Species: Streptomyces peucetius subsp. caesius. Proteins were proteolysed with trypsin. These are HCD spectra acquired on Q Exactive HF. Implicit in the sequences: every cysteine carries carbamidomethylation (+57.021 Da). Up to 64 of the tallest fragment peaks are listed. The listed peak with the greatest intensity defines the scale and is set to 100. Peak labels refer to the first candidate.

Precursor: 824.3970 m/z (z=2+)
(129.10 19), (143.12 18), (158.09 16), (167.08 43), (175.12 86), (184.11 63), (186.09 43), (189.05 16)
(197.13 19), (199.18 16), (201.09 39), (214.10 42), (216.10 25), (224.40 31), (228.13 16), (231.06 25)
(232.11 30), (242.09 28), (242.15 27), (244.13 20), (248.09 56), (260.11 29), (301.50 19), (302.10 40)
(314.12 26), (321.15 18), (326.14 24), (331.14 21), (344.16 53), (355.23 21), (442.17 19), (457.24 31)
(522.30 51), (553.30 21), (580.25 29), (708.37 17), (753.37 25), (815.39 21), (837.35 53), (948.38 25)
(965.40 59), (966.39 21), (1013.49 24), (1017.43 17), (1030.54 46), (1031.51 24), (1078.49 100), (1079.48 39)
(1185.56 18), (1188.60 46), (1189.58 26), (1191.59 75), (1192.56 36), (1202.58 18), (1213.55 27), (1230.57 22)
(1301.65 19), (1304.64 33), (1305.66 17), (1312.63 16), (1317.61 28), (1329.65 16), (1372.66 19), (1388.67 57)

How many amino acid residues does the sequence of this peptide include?
Length: 15 residues.

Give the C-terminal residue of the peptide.
Aspartate [D].

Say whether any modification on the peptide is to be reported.
No, nothing to report.

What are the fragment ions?
231.06: y2-17, 232.11: a2, 242.09: b2-18, 248.09: y2, 260.11: b2, 302.10: y3-17, 314.12: b3-17, 331.14: b3, 442.17: b4-18, 815.39: prec-18^2+, 1013.49: y9-17, 1017.43: b9-17, 1030.54: y9, 1188.60: y11, 1213.55: b11-17, 1230.57: b11, 1312.63: b12-17, 1329.65: b12, 1388.67: y13

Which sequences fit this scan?
QMAEGTPRYPVVAND [almost certain]

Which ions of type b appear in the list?
b2, b3, b11 and b12.

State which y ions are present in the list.
y2, y9, y11 and y13.

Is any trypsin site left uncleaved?
Yes; the enzyme missed 1, after R8.

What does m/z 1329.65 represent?
m/z 1329.65 is assigned as b12, that is, the first 12 residues (QMAEGTPRYPVV), charge 1+.